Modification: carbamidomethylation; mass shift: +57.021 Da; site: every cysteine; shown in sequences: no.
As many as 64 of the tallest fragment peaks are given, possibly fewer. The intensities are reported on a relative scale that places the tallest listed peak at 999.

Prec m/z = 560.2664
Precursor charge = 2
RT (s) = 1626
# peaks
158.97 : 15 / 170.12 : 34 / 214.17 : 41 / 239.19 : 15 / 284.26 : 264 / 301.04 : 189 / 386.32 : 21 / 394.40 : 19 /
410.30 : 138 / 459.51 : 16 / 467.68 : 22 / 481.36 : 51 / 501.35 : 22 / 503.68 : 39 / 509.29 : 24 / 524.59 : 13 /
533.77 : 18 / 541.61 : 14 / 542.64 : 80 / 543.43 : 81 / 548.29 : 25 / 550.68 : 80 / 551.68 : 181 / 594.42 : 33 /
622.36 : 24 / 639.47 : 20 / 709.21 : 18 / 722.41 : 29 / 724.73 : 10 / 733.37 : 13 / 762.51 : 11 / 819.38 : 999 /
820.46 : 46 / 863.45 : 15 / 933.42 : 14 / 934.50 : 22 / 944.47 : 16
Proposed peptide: WNPGALSSCK
Match probability: 99%
Alternative assignments: none found
PTMs: only the fixed ones
Calculated mass: 1118.5179 Da
Precursor error: +0.3 ppm
Bonds covered: 5 of 9
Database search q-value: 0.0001
Neutral mass: 1118.518 Da
Residues whose order the peaks leave open: G4-A5, S7-K10
Fragment assignments: 819.38 y8, 284.26 b2-NH3, 301.04 b2, 551.68 precursor-H2O++, 410.30 y8++, 481.36 y4, 820.46 y8 M+1, 594.42 y5, 722.41 y7, 509.29 b5-NH3, 622.36 b6-NH3, 467.68 y9++, 639.47 b6

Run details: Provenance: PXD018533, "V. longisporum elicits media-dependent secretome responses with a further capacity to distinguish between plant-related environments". The material is from Verticillium longisporum. Sample details: strain: Vl43; material: culture supernatant (exoproteome); medium: simulated xylem medium; time: 4 days in test medium after 4 days pre-culture. Digestion enzyme: trypsin. How were the spectra acquired? On LTQ Orbitrap Velos, using CID. The fragment scans are low resolution (about ±0.5 m/z).